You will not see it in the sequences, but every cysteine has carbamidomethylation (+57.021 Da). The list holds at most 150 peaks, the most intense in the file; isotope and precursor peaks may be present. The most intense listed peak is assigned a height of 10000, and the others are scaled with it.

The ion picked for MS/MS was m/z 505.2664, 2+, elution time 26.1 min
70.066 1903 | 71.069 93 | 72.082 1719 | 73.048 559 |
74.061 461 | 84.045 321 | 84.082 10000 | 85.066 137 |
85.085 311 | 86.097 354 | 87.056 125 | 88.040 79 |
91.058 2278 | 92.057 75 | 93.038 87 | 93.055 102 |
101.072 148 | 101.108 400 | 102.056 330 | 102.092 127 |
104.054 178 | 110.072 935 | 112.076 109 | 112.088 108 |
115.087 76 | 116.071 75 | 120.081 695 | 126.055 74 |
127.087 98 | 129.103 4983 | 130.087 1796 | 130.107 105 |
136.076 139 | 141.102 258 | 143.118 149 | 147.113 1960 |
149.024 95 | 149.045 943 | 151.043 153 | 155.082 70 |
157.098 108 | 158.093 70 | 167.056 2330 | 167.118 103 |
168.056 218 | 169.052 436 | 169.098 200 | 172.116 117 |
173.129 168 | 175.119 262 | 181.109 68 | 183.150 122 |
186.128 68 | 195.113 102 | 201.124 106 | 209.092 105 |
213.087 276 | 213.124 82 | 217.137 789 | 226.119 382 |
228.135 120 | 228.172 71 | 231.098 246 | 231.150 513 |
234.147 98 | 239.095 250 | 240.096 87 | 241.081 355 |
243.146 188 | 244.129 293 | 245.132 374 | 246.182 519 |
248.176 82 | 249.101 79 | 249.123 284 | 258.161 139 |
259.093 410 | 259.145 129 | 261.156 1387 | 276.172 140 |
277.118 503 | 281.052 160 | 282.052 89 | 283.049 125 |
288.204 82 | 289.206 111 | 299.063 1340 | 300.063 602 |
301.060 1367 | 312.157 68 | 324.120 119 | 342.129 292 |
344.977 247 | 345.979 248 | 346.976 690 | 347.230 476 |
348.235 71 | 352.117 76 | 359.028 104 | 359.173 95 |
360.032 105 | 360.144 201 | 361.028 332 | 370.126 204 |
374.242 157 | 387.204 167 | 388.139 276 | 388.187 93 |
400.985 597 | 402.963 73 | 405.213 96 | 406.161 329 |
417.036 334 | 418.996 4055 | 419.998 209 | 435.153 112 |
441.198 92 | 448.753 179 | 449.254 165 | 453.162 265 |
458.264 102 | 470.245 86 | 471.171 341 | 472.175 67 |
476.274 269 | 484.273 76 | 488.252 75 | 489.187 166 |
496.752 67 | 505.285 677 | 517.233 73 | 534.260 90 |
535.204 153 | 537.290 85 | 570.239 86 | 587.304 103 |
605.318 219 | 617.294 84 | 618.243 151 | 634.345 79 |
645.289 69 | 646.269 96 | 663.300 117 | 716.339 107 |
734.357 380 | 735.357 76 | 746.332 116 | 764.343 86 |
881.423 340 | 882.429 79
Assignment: KFEEETVK
P(correct): 99%
Could also be: none in contention
Calculated mass: 1008.5128 Da; Explained intensity: 43%; Bonds covered: 7 of 7; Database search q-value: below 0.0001; From protein: Eukaryotic translation initiation factor 5B (EIF5B, O60841); Position in protein: 275-282; Protein's organism: Homo sapiens; Order not shown by the fragments: none
Ion assignments:
m/z 72.082: imm(V)
m/z 74.061: imm(T)
m/z 84.045: imm(E-H2O)
m/z 84.082: imm(K-NH3)
m/z 85.085: imm(K-NH3) iso1
m/z 101.108: a1
m/z 102.056: imm(E)
m/z 120.081: imm(F)
m/z 129.103: y1-H2O
m/z 130.087: y1-NH3
m/z 130.107: y1-H2O iso1
m/z 147.113: y1
m/z 228.172: y2-H2O
m/z 246.182: y2
m/z 248.176: a2
m/z 258.161: b2-H2O
m/z 259.145: b2-NH3
m/z 276.172: b2
m/z 347.230: y3
m/z 348.235: y3 iso1
m/z 359.173: y6-NH3++
m/z 387.204: b3-H2O
m/z 388.187: b3-NH3
m/z 405.213: b3
m/z 458.264: y4-H2O
m/z 476.274: y4
m/z 496.752: parent-NH3++
m/z 517.233: b4-NH3
m/z 534.260: b4
m/z 587.304: y5-H2O
m/z 605.318: y5
m/z 645.289: b5-H2O
m/z 646.269: b5-NH3
m/z 663.300: b5
m/z 734.357: y6
m/z 735.357: y6 iso1
m/z 746.332: b6-H2O
m/z 764.343: b6
m/z 881.423: y7
m/z 882.429: y7 iso1

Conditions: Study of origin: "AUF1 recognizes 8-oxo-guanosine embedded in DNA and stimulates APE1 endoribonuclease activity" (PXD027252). Sample origin: Homo sapiens. The enzyme used for digestion was trypsin. Mass spectrometer Q Exactive, fragmentation HCD.